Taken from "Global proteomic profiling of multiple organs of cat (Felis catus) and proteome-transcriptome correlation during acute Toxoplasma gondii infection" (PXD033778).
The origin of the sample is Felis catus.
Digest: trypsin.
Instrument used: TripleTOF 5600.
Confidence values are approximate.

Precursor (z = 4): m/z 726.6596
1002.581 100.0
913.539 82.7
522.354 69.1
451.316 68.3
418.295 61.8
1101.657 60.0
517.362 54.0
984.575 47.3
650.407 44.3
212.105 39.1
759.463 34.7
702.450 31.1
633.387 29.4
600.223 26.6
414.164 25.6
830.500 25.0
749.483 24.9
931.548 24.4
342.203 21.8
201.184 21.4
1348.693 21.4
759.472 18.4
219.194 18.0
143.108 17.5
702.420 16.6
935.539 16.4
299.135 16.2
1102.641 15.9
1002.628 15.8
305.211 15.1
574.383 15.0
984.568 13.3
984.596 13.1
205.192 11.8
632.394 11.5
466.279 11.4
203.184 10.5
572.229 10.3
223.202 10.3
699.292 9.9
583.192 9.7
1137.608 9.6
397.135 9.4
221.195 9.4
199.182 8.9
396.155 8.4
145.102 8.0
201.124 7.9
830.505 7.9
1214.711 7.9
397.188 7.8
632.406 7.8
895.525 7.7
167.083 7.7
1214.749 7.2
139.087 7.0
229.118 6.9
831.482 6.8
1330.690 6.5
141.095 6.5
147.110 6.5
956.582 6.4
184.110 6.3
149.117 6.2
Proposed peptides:
* [iTRAQ8plex]-LVGQGATAVLLDLPNSDGEVQAK[iTRAQ8plex] [99%]
PTMs: an iTRAQ 8-plex tag on the N-terminus and an iTRAQ 8-plex tag on K23 | Elemental formula: C113[13C]14H215N33[15N]2O41 | Calculated mass: 2902.6225 Da | Precursor error: -4.5 ppm | Share of listed intensity explained: 67% | Bonds covered: 17 of 22 | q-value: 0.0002 | Measured neutral mass: 2902.609 Da | Order taken from the database: L11-L13, P14-N15, S16-D17, G18-E19
Matched peaks:
m/z 451.32: y1
m/z 522.35: y2
m/z 650.41: y3
m/z 749.48: y4
m/z 935.54: y6
m/z 1137.61: y8
m/z 1348.69: y10
m/z 418.30: b1
m/z 517.36: b2
m/z 574.38: b3
m/z 702.45: b4
m/z 759.46: b5
m/z 830.51: b6
m/z 931.55: b7
m/z 1002.58: b8
m/z 1101.66: b9
m/z 1214.75: b10
m/z 633.39: y3-NH3
m/z 1330.69: y10-H2O
m/z 913.54: b7-H2O
m/z 984.58: b8-H2O
m/z 201.12: internal-LD-CO
m/z 229.12: internal-LD
m/z 299.14: internal-PNS
m/z 342.20: internal-LLD
m/z 600.22: internal-PNSDGE
m/z 305.21: intact tag